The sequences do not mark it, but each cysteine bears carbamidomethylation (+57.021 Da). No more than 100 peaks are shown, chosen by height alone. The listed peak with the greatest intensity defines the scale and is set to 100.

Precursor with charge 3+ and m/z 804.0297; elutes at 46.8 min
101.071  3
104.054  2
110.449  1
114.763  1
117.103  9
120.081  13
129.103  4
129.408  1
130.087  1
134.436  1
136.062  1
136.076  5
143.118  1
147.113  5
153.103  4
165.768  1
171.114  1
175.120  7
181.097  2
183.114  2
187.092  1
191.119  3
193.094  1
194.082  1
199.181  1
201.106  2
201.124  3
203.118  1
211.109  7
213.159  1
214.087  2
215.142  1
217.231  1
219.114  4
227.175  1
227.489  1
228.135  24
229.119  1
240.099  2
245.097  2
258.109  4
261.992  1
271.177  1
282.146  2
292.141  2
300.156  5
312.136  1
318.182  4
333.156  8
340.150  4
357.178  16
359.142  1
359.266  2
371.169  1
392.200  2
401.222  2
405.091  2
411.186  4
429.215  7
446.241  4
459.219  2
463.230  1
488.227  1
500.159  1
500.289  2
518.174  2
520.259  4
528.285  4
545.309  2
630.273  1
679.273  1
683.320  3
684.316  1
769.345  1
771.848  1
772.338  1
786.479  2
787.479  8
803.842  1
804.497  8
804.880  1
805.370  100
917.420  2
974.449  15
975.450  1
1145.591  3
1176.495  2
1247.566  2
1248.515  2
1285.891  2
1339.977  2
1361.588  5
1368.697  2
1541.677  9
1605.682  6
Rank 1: VQEVAFMPM(+15.99)NASDGPHYGANMK (highly likely)
Calculated monoisotopic mass: 2409.0552 Da; Error: +5.0 ppm; Backbone bonds with an ion: 13 of 21; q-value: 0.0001; Protein match: 34 kDa membrane antigen (tpd, A0A0B7H054); Position in protein: 133-154
Ions assigned: 228.135 [b(2)], 357.178 [b(3)], 974.449 [y(9)], 120.081 [immonium F], 1541.677 [y(15)-CH4SO], 211.109 [b(2)-NH3], 1605.682 [y(15)], 136.076 [immonium Y], 147.113 [y(1)], 300.156 [int. EVA], 1361.588 [y(13)], 520.259 [y(5)], 318.182 [int. VAF], 340.150 [b(3)-NH3], 258.109 [int. QE], 129.103 [y(1)-H2O], 219.114 [int. AF], 683.320 [y(6)], 101.071 [immonium Q], 191.119 [int. AF-CO], 201.124 [int. EV-CO], 1176.495 [y(11)], 245.097 [int. PM(+15.99)], 282.146 [int. EVA-H2O], 917.420 [y(8)], 1247.566 [y(12)], 392.200 [y(3)], 104.054 [immonium M], 240.099 [int. QE-H2O], 292.141 [int. GPH], 459.219 [y(8)++], 130.087 [y(1)-NH3], 171.114 [int. VA], 143.118 [int. VA-CO], 463.230 [y(4)], 359.142 [int. PM(+15.99)N], 229.119 [int. EV], 975.450 [y(9) iso1]

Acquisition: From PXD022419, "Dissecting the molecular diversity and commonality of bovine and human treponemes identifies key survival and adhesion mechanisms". Experimental condition: organism: Treponema sp. T19; material: cell pellet. Digestion of the proteins employed trypsin. For these measurements the instrument was Q Exactive.